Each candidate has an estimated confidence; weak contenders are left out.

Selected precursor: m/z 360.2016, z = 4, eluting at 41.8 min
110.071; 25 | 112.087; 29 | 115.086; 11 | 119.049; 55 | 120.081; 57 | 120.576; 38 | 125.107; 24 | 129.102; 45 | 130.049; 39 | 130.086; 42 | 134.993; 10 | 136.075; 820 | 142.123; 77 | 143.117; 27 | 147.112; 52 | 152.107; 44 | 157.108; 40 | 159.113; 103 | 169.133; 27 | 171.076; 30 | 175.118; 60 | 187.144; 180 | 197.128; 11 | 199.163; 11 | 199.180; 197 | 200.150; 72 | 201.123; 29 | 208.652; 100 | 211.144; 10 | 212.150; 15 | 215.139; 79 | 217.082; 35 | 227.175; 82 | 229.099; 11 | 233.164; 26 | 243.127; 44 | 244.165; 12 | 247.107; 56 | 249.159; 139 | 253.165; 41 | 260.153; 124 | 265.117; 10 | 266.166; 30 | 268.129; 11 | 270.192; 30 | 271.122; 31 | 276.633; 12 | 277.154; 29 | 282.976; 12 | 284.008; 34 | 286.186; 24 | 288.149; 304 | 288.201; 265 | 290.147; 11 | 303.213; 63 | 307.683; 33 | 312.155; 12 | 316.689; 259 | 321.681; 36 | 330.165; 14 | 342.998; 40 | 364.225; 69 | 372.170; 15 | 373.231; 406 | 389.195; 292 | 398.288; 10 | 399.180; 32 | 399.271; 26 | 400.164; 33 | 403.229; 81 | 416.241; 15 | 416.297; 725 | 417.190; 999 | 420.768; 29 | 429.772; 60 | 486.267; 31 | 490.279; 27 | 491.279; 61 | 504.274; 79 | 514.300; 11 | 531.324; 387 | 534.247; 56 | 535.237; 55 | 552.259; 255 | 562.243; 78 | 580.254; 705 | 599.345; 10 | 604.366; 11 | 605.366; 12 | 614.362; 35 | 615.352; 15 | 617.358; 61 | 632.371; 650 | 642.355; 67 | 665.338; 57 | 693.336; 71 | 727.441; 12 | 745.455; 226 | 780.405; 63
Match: RMEYILTDIRK
Match confidence: 0.99
Modified residues: none | Formula: C63H108N18O18S | Calculated mass: 1436.7810 Da | Share of listed intensity explained: 80% | Cleavages seen: 9 of 10 | From protein: Gamma-tubulin complex component 3 (TUBGCP3, Q96CW5) | Stretches of unproven order: R1-M2
Peaks accounted for:
417.190 b3
136.075 Imm-Y
416.297 y3
580.254 b4
632.371 y5
373.231 y6++
531.324 y4
288.149 b2
389.195 a3
316.689 y5++
552.259 a4
745.455 y6
199.180 IL-CO internal
187.144 LT-CO internal
249.159 y6+++
260.153 a2
208.652 y3++
227.175 IL internal
215.139 LT internal
562.243 b4-H2O
693.336 b5
364.225 y6-H2O++
303.213 y2
429.772 y7++
665.338 a5
147.112 y1
129.102 y1-H2O
130.086 y1-NH3
614.362 y5-H2O
217.082 TD internal
307.683 y5-H2O++
400.164 b3-NH3
399.180 b3-H2O
486.267 TDIR internal
271.122 b2-NH3
266.166 y4++
270.192 IR internal
277.154 YI internal
112.087 Imm-R-NH3
420.768 y7-H2O++
399.271 y3-NH3
286.186 y2-NH3
330.165 LTD internal
727.441 y6-H2O
312.155 LTD-H2O internal
514.300 y4-NH3
197.128 LT-H2O internal
398.288 y3-H2O

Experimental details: organism=Homo sapiens. The proteins were cleaved with trypsin. Fragmentation | HCD.